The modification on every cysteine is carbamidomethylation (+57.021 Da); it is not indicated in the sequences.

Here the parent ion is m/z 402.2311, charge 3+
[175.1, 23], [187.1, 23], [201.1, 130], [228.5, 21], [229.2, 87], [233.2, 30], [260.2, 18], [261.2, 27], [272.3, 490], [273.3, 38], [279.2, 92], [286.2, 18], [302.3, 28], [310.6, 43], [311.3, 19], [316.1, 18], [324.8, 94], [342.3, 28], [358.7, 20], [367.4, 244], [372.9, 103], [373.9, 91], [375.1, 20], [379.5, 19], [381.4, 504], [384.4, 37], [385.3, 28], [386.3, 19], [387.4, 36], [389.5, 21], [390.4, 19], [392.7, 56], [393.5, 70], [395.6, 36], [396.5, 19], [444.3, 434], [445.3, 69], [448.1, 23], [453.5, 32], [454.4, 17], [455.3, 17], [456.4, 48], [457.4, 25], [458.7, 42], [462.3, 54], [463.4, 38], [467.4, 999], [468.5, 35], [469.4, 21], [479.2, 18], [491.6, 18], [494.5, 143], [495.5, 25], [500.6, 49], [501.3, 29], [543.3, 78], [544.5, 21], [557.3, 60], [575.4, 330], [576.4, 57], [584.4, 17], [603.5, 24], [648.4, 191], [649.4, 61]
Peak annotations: 175.1 is y1, 272.3 is y2, 387.4 is y3, 444.3 is y4, 557.3 is y5, 279.2 is y5(2+), 648.4 is b6, 324.8 is b6(2+), 381.4 is b7(2+), 467.4 is b9(2+), 445.3 is y4 iso1, 649.4 is b6 iso1
Top hit: IAHLNVLGDPR (fairly confident, 95%)
PTMs: none | Chemical formula: C53H89N17O15 | Calculated monoisotopic mass: 1203.6724 Da | Explained intensity: 55% | Backbone bonds with an ion: 5 of 10 | Order taken from the database: I1-V6

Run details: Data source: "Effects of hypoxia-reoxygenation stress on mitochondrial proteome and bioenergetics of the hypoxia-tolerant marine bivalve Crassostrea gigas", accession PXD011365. The origin of the sample is Magallana gigas. Sample conditions: material: gill mitochondria; extract: phosphoprotein-enriched mitochondrial proteins. The sample was digested using trypsin. Fragment m/z values are accurate only to about 0.5.